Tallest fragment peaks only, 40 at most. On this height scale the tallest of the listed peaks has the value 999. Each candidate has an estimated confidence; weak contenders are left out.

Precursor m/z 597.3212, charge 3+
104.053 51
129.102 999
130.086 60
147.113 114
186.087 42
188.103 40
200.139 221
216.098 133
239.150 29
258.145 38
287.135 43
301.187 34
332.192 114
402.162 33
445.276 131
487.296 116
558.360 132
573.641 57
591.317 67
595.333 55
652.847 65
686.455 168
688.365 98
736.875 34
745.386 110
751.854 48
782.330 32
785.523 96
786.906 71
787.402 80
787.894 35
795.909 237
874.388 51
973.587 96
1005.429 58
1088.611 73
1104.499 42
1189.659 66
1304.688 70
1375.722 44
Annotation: y1 +K at 147.11; y3 +GQ at 332.19; y4 +L at 445.28; y5 +I at 558.36; y6 +K at 686.46; y7 +V at 785.52; y9 +GM at 973.59; y9(2+) at 487.30; y10 +D at 1088.61; y11 +T at 1189.66; y11(2+) at 595.33; y12 +D at 1304.69; y12(2+) at 652.85; y13 +A at 1375.72; y13(2+) at 688.37; y14(2+) +N at 745.39; y15(2+) +T at 795.91; y16(3+) +K at 573.64; b2 +AK at 200.14; b3 +T at 301.19; b9 at 874.39; b10 +M at 1005.43; b11 +V at 1104.50; y1-H2O at 129.10; y1-NH3 at 130.09; y2-NH3 at 258.15; y14-NH3(2+) at 736.88; y15-H2O(2+) at 786.91; y15-NH3(2+) at 787.40; precursor-H2O(3+) at 591.32; int NA at 186.09; int TN-CO at 188.10; int TN at 216.10; int TNA at 287.14; int TNAD at 402.16; M immonium at 104.05
Putative peptide: AKTNADTDGMVKILGQK
P(correct): 99%
PTMs: none
Elemental formula: C75H132N22O26S
Theoretical neutral mass: 1788.9404 Da
Mass error: +0.8 ppm
Matched intensity: 96%
Bond coverage: 15 of 16
Source protein: Dihydrolipoyl dehydrogenase, mitochondrial (DLD, P09622)
Residues: 429-445
Residues the ladder does not order: G15-Q16

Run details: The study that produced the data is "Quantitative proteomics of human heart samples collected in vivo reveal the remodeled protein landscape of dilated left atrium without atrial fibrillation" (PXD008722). In terms of species, the sample is from Homo sapiens. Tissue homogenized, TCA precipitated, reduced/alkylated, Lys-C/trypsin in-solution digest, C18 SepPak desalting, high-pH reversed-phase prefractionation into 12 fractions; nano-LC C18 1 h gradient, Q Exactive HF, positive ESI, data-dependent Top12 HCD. Experimental condition: material: right atrium biopsy; clinical group: mitral valve regurgitation; fraction: 7. Enzyme used for proteolysis: trypsin. Which fragmentation method? HCD.